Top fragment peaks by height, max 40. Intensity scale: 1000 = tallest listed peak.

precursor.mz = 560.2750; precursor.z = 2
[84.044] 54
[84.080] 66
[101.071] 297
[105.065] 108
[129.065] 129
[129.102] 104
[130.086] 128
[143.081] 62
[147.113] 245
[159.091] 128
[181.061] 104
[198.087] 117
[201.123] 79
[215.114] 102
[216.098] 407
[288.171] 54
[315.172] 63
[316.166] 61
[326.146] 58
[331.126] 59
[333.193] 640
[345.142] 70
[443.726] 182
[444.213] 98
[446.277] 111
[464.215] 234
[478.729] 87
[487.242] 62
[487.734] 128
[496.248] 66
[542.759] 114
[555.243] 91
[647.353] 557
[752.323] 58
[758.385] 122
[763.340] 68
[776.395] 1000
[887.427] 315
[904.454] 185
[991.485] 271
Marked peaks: y6+ (776.395); y2+ (333.193); y5+ (647.353); b3+ (216.098); y7-NH3+ (887.427); a2+ (101.071); y8+ (991.485); y1+ (147.113); y7+ (904.454); y7-H2O++ (443.726); b2+ (129.065); Imm-W (159.091); y1-NH3+ (130.086); y8-NH3++ (487.734); y6-H2O+ (758.385); b3-H2O+ (198.087); y3+ (446.277); y1-H2O+ (129.102); y7-NH3++ (444.213); int SQE (345.142); y8++ (496.248); Imm-K-NH3 (84.080); y5-H2O++ (315.172); y8-H2O++ (487.242); y2-NH3+ (316.166); int ESN (331.126); b4-H2O+ (326.146); Imm-E-H2O (84.044)
Candidate sequences:
1) GASQESNIWK (almost certain)
Chemical formula: C48H74N14O17 | Calculated monoisotopic mass: 1118.5356 Da | Backbone bonds with an ion: 7 of 9 | Source protein: Chlorophyll synthase, chloroplastic (KIW84_034137, A0A9D5B443) | Location: 82-91 | Organism: Pisum sativum

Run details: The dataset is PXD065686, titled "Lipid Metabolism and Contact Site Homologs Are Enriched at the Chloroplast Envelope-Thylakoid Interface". The sample is from Lathyrus oleraceus. The sample: material: chloroplast membrane fraction; extract: sucrose gradient membrane fraction, in-gel tryptic digest. Protein digestion was performed with trypsin. Mass spectrometer: Orbitrap Eclipse.